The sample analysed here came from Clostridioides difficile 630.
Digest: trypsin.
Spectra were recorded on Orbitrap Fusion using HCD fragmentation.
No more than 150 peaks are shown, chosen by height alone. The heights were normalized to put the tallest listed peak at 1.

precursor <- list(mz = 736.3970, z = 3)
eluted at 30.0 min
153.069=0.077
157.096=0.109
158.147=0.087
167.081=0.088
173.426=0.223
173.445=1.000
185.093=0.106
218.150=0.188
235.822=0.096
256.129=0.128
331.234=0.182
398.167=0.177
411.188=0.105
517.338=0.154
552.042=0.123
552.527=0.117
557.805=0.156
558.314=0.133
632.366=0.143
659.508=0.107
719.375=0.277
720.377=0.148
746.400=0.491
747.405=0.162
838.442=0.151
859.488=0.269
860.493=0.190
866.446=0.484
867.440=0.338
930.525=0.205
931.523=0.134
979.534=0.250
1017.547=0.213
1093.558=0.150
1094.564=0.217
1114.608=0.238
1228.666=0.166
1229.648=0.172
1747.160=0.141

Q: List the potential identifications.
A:
1) KLENAYFIGGPSAINDSVIAK (confident)

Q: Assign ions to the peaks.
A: 157.096: int. PS-CO; 167.081: int. PS-H2O; 185.093: int. PS; 218.150: y2; 256.129: int. PSA; 331.234: y3; 517.338: y5; 557.805: y11²⁺; 632.366: y6; 719.375: b6; 720.377: b6+i; 746.400: y7; 747.405: y7+i; 838.442: a7; 859.488: y8; 860.493: y8+i; 866.446: b7; 930.525: y9; 931.523: y9+i; 979.534: b8; 1017.547: y10; 1093.558: b10; 1114.608: y11; 1228.666: y13

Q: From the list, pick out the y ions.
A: y2, y3, y5, y6, y7, y8, y9, y10, y11 and y13.